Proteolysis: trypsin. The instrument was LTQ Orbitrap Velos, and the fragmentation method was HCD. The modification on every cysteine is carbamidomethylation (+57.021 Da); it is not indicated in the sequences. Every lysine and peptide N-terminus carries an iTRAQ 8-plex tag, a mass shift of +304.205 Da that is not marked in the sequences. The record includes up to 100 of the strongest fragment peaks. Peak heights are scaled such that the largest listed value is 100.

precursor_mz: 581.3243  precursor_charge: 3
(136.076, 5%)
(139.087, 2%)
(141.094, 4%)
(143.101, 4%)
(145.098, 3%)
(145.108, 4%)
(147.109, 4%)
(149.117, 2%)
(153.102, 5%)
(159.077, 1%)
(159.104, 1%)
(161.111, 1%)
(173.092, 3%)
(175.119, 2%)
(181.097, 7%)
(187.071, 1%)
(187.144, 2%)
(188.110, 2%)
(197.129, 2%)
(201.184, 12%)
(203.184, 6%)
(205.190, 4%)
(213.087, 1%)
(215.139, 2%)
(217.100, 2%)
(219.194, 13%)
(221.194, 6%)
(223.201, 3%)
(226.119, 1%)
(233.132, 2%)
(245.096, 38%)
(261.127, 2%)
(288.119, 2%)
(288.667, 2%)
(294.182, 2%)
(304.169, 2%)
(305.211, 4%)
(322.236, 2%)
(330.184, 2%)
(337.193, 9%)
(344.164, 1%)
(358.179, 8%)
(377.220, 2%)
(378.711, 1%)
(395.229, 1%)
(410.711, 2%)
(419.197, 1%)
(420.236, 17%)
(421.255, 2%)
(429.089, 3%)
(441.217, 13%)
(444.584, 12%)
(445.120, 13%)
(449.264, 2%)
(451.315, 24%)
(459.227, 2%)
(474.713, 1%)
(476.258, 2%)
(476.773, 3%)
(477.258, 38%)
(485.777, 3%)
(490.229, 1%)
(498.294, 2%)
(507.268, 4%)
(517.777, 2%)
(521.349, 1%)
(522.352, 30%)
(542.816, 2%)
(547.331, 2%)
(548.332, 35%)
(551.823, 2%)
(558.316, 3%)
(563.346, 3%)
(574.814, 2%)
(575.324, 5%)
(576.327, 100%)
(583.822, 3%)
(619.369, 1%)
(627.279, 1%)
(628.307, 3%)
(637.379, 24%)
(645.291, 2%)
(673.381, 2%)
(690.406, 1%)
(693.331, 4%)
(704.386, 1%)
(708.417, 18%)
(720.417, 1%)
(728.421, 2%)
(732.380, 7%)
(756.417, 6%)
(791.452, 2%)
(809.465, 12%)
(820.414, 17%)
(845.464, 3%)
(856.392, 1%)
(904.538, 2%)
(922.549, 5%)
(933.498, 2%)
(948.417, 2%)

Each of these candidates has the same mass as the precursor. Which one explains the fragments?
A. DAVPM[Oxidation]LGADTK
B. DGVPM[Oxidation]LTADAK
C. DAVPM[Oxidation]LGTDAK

Best fit: B
The counts of b and y ions that match are 2 for A, 13 for B and 4 for C.

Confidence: near certain, 99%
Fragment assignments:
451.315	y1 +K
522.352	y2 +A
637.379	y3 +D
708.417	y4 +A
809.465	y5 +T
922.549	y6 +L
583.822	y8++ +PM[Oxidation]
420.236	b1 +D
477.258	b2 +G
576.327	b3 +V
673.381	b4 +P
820.414	b5 +M[Oxidation]
933.498	b6 +L
619.369	y3-H2O
690.406	y4-H2O
791.452	y5-H2O
904.538	y6-H2O
551.823	y8-CH4SO++
574.814	y8-H2O++
558.316	b3-H2O
756.417	b5-CH4SO
449.264	a2
548.332	a3
575.324	parent-H2O+++
145.098	internal-TA-CO
159.077	internal-AD-CO
173.092	internal-TA
187.071	internal-AD
187.144	internal-LT-CO
197.129	internal-VP
215.139	internal-LT
217.100	internal-PM[Oxidation]-CO
233.132	internal-M[Oxidation]L-CO
245.096	internal-PM[Oxidation]
261.127	internal-M[Oxidation]L
288.119	internal-TAD
344.164	internal-VPM[Oxidation]
358.179	internal-PM[Oxidation]L
459.227	internal-PM[Oxidation]LT
645.291	internal-PM[Oxidation]LTAD
305.211	intact tag